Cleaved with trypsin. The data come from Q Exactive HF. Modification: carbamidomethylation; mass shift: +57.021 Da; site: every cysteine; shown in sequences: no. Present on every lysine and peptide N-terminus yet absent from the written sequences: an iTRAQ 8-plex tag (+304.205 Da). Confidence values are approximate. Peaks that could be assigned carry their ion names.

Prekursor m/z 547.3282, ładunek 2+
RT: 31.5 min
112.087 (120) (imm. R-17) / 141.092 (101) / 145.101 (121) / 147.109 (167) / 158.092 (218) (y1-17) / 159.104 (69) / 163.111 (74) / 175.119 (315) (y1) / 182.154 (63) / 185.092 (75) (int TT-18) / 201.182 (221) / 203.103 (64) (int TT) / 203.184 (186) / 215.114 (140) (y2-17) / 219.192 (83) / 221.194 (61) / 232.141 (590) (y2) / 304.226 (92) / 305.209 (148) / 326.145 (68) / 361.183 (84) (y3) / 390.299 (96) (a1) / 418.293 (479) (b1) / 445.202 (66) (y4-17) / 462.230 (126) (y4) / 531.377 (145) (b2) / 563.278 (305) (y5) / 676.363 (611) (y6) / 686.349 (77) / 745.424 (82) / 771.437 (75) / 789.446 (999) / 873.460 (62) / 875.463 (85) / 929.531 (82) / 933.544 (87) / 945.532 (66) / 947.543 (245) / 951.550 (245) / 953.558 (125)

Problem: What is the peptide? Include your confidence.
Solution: ILTTEGR (99%)

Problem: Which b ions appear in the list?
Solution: b1 and b2.